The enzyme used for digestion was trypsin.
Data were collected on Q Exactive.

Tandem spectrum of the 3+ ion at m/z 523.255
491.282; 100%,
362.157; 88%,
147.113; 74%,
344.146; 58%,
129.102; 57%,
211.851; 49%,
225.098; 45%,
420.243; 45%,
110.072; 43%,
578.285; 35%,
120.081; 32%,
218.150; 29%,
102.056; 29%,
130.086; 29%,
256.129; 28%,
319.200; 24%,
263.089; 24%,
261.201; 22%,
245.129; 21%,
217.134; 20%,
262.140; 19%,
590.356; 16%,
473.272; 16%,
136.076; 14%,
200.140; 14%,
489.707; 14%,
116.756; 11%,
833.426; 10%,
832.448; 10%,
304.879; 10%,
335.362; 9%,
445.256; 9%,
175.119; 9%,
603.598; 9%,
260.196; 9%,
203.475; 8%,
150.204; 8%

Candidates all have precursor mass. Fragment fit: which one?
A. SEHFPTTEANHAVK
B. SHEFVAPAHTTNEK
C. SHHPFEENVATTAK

Chosen: C (SHHPFEENVATTAK). Matched ions (b and y): 1 for A, 2 for B and 9 for C.

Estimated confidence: almost certain
Peaks accounted for:
| m/z | ion |
|---|---|
| 102.056 | Imm-E |
| 110.072 | Imm-H |
| 120.081 | Imm-F |
| 129.102 | y1-H2O |
| 130.086 | y1-NH3 |
| 147.113 | y1 |
| 200.140 | y2-H2O |
| 217.134 | internal-PF-CO |
| 218.150 | y2 |
| 225.098 | b2 |
| 245.129 | internal-PF |
| 319.200 | y3 |
| 344.146 | b3-H2O |
| 362.157 | b3 |
| 420.243 | y4 |
| 473.272 | y5-H2O |
| 489.707 | b8²⁺ |
| 491.282 | y5 |
| 590.356 | y6 |